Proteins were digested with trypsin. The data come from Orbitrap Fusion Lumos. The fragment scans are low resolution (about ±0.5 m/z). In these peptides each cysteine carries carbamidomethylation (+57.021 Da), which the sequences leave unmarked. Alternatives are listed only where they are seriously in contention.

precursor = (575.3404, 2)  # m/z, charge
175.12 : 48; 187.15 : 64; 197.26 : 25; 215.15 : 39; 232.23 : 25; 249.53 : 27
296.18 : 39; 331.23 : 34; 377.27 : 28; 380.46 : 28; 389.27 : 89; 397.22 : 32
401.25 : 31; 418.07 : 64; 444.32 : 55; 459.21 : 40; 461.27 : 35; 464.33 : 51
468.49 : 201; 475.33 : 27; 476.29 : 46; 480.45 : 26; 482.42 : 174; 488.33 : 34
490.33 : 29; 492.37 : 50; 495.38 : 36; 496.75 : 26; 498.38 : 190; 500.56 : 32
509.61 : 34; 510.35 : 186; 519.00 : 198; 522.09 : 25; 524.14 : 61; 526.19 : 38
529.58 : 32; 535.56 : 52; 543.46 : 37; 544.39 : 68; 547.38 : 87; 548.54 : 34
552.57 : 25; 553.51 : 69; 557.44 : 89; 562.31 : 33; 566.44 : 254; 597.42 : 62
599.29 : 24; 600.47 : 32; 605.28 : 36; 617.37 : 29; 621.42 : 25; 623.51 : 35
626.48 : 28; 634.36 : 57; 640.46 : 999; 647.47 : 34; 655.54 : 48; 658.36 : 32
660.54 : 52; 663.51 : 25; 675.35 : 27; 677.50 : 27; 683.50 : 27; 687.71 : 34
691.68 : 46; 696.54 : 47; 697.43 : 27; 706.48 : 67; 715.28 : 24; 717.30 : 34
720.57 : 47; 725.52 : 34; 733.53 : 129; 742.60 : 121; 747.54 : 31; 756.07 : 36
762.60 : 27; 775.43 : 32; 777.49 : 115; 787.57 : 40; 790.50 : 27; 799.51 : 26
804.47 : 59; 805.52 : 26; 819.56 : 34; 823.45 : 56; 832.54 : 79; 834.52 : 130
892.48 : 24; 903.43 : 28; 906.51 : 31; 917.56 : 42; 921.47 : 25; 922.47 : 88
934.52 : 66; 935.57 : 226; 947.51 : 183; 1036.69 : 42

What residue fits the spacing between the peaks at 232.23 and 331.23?
Here the gap is 99.00, a match for valine (V) with its residue mass of 99.07.

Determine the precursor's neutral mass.
That works out to 1148.666 Da: (m/z − 1.00728) × 2.

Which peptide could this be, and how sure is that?
1. LTTGHPVIVGR: near certain

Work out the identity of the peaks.
y1 (175.12) | y2 (232.23) | y3 (331.23) | y4 (444.32) | y5 (543.46) | y6 (640.46) | y7 (777.49) | y7²⁺ (389.27) | y8 (834.52) | y9 (935.57) | y9²⁺ (468.49) | y10 (1036.69) | y10²⁺ (519.00) | b5 (510.35) | b7 (706.48) | b8 (819.56) | y9-H2O (917.56) | b5-H2O (492.37) | a2 (187.15) | prec-H2O²⁺ (566.44)

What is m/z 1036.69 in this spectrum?
For m/z 1036.69, the assignment is y10: the last 10 residues (TTGHPVIVGR), charge 1+.

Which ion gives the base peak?
m/z: 640.46 | Ion: y6 | Description: the last 6 residues (PVIVGR), charge 1+

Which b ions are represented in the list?
b5, b7 and b8.

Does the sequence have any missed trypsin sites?
No, none.